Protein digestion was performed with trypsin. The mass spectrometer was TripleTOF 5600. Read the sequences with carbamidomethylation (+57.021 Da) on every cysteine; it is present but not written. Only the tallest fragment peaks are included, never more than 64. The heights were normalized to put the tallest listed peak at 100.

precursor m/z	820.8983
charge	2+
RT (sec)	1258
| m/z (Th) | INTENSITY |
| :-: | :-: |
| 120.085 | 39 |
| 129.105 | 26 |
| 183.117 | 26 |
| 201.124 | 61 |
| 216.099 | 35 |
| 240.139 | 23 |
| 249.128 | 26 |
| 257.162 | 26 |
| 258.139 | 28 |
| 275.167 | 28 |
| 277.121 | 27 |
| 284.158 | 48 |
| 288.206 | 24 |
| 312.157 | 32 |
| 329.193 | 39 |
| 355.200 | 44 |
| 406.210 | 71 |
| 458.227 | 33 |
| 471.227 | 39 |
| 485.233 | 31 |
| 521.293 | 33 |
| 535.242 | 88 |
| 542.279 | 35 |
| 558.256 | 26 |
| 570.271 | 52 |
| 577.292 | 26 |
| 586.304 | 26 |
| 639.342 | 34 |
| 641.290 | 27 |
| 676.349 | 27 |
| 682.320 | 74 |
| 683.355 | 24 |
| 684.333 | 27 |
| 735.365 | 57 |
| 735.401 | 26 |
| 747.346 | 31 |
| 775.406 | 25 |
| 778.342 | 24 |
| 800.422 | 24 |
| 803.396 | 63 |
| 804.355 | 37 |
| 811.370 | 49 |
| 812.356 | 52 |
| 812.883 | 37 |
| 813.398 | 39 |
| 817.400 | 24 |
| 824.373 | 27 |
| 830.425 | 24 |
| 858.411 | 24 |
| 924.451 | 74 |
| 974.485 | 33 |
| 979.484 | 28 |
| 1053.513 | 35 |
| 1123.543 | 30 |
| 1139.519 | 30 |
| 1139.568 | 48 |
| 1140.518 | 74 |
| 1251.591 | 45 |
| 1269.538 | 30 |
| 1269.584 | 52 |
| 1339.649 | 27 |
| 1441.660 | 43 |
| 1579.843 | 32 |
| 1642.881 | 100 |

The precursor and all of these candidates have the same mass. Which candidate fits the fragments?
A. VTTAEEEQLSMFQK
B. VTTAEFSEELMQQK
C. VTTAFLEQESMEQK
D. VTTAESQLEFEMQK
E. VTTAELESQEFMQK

Answer: D (VTTAESQLEFEMQK).

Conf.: very likely
Marked peaks: [(275.167, "y2"), (406.210, "y3"), (682.320, "y5"), (811.370, "y6"), (924.451, "y7"), (1139.519, "y9"), (570.271, "y9 2+"), (201.124, "b2"), (830.425, "b8"), (257.162, "y2-H2O"), (284.158, "b3-H2O"), (355.200, "b4-H2O"), (813.398, "b8-NH3")]